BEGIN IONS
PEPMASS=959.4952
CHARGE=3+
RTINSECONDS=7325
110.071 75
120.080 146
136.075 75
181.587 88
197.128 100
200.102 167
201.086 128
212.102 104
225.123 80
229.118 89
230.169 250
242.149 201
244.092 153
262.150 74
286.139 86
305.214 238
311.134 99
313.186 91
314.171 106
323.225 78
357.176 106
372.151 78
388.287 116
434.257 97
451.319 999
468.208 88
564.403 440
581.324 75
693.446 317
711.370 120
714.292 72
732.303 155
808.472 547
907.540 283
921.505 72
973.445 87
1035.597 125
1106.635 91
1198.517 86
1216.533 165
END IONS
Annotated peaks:
- 200.102: internal QA
- 201.086: internal AE
- 229.118: b(2)
- 242.149: internal LQ
- 244.092: internal QD
- 286.139: b(3)
- 305.214: tag ion
- 313.186: internal QIA
- 314.171: internal IAE
- 357.176: internal DLQ
- 372.151: internal QDQ
- 451.319: y(1)
- 564.403: y(2)
- 693.446: y(3)
- 714.292: b(7)-H2O
- 732.303: b(7)
- 808.472: y(4)
- 907.540: y(5)
- 973.445: b(9)
- 1035.597: y(6)
- 1106.635: y(7)
- 1198.517: b(11)-H2O
- 1216.533: b(11)
Best hit: LDGETTDLQDQIAELQAQVDELK[+304.2071] (99%)
PTMs: a TMTpro tag on K23; Calculated mass: 2875.4623 Da; Mass error: +0.5 ppm; Share of listed intensity explained: 73%; Backbone bonds with an ion: 12 of 22; Species: Mus musculus; Measured neutral mass: 2875.464 Da

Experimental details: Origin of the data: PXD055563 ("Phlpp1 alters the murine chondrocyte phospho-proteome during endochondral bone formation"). The sample was taken from Mus musculus. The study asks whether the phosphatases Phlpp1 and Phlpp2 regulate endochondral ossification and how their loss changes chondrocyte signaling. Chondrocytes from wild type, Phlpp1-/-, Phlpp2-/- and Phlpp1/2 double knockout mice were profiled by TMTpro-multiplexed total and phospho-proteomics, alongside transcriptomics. Conditions of this sample: material: chondrocytes; extract: total protein (unenriched); fraction: 02. Protease: trypsin. Measurements were performed with Orbitrap Fusion Lumos as the instrument.